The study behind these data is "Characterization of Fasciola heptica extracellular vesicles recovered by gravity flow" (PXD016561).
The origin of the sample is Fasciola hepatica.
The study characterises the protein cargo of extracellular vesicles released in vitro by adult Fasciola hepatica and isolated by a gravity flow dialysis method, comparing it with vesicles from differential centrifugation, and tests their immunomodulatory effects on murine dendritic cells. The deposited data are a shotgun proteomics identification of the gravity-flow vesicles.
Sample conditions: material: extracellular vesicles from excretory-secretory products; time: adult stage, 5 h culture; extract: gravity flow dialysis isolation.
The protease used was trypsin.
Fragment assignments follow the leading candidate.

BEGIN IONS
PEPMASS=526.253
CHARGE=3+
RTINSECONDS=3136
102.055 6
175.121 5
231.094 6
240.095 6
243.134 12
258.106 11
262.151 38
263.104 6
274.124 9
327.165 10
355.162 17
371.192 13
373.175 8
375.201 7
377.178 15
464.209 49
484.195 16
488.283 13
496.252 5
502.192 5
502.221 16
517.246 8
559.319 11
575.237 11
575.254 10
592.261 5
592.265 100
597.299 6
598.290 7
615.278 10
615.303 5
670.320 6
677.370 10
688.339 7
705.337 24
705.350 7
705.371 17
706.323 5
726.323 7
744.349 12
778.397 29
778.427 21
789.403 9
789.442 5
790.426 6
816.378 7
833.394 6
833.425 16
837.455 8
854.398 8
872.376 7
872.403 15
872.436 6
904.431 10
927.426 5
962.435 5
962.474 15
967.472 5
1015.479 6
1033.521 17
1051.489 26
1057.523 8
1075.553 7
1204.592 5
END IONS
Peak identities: 175.121 is y_1, 262.151 is y_2, 377.178 is y_3, 464.209 is y_4, 592.265 is y_5, 705.350 is y_6, 833.425 is y_7, 962.435 is y_8, 1075.553 is y_9, 1204.592 is y_10, 231.094 is b_2, 373.175 is b_4, 502.221 is b_5, 615.303 is b_6, 744.349 is b_7, 872.403 is b_8, 575.237 is y_5-NH3, 688.339 is y_6-NH3, 816.378 is y_7-NH3, 1057.523 is y_9-H2O, 355.162 is b_4-H2O, 484.195 is b_5-H2O, 597.299 is b_6-H2O, 726.323 is b_7-H2O, 854.398 is b_8-H2O, 967.472 is b_9-H2O, 102.055 is a_1, 243.134 is int. EI, 371.192 is int. IEQ
Assignment: ETAAEIEQLQSDSR [99%]
Molecular formula: C63H105N19O28 | Theoretical neutral mass: 1575.7376 Da | Backbone bonds with an ion: 11 of 13 | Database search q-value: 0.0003 | Protein's organism: Fasciola hepatica | Observed mass: 1575.737 Da